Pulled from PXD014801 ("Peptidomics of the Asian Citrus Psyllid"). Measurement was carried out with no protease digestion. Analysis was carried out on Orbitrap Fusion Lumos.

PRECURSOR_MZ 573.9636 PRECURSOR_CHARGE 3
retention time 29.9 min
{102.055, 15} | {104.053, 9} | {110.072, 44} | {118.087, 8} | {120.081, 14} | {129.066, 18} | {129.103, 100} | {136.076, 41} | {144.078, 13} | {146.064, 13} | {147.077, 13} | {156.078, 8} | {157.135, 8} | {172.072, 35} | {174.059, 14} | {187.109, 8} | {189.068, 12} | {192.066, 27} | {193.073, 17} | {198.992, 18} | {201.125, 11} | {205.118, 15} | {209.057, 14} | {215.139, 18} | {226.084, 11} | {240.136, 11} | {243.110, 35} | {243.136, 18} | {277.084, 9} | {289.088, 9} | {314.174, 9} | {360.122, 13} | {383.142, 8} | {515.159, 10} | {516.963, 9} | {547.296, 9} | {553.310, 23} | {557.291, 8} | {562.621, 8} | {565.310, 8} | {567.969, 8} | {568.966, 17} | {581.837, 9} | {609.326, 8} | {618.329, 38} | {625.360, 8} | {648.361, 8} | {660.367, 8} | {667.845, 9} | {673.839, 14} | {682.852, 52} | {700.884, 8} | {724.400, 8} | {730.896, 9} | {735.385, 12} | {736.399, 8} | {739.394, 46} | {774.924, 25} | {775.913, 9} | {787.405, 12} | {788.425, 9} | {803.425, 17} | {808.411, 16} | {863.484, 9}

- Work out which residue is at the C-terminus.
  Valine, symbol V.

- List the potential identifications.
  NGALEAATEKSKDLSSV
ID confidence: very strong, 99%

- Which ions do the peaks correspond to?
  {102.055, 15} Imm-E | {104.053, 9} none | {110.072, 44} none | {118.087, 8} y1 | {120.081, 14} none | {129.066, 18} none | {129.103, 100} none | {136.076, 41} none | {144.078, 13} a2 | {146.064, 13} none | {147.077, 13} none | {156.078, 8} none | {157.135, 8} none | {172.072, 35} b2 | {174.059, 14} none | {187.109, 8} y2-H2O | {189.068, 12} none | {192.066, 27} none | {193.073, 17} none | {198.992, 18} none | {201.125, 11} none | {205.118, 15} y2 | {209.057, 14} none | {215.139, 18} none | {226.084, 11} b3-NH3 | {240.136, 11} none | {243.110, 35} b3 | {243.136, 18} none | {277.084, 9} none | {289.088, 9} none | {314.174, 9} int(ALE) | {360.122, 13} none | {383.142, 8} none | {515.159, 10} none | {516.963, 9} none | {547.296, 9} y10++ | {553.310, 23} none | {557.291, 8} none | {562.621, 8} none | {565.310, 8} none | {567.969, 8} precursor-H2O+++ | {568.966, 17} none | {581.837, 9} none | {609.326, 8} y12-H2O++ | {618.329, 38} y12++ | {625.360, 8} none | {648.361, 8} y6 | {660.367, 8} none | {667.845, 9} none | {673.839, 14} y13-H2O++ | {682.852, 52} y13++ | {700.884, 8} none | {724.400, 8} none | {730.896, 9} none | {735.385, 12} y7 | {736.399, 8} none | {739.394, 46} y14++ | {774.924, 25} y15++ | {775.913, 9} none | {787.405, 12} none | {788.425, 9} none | {803.425, 17} y16++ | {808.411, 16} none | {863.484, 9} y8